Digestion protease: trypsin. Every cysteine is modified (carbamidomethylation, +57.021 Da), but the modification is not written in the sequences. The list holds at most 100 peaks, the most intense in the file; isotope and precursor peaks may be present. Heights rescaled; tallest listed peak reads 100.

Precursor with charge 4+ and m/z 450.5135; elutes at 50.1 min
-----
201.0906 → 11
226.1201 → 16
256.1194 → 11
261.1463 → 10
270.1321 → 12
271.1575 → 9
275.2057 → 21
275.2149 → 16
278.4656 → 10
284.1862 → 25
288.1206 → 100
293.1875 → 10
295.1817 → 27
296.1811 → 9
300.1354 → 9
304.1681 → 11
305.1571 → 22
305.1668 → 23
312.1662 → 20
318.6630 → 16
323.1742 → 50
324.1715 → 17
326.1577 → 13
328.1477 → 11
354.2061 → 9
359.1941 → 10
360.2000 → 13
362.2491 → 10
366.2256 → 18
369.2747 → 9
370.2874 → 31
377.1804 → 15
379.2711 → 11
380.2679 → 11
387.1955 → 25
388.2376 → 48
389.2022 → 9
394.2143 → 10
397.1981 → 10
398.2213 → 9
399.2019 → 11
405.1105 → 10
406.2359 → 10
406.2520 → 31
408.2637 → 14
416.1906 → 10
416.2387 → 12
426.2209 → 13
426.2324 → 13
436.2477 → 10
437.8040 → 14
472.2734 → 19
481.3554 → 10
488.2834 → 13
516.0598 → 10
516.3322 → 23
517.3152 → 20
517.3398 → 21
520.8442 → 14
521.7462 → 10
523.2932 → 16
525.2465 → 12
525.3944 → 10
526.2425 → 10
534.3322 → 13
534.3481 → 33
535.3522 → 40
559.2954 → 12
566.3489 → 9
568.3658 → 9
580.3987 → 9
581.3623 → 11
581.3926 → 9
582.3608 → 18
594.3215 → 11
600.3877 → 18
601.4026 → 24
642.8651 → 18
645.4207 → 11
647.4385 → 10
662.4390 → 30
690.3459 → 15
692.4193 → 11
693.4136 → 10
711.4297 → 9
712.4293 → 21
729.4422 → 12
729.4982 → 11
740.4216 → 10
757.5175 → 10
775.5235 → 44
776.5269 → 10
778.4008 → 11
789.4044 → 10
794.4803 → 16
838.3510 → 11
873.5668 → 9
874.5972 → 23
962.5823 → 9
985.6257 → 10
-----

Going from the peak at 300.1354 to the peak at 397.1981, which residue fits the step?
The gap is 97.0627, which matches proline (P), residue mass 97.0528.

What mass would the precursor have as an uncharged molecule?
From (m/z − 1.00728) × 4 we get 1798.025 Da.

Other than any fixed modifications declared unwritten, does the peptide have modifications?
No, nothing to report.

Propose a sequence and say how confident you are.
1) MAPPQISAEVLKKMKK 0.99

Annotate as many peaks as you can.
y3-H2O 388.2376
y6 775.5235
y4 534.3481
y3 406.2520
y5 662.4390
y7 874.5972
y2 275.2057
y4-NH3 517.3152
y7^2 437.8040
b5 525.2465
y5-NH3 645.4207
b8-H2O 778.4008
y10^2 581.3623
b4 397.1981
y12-NH3^2 693.4136
y6 13C 776.5269
y8-H2O 985.6257
b3 300.1354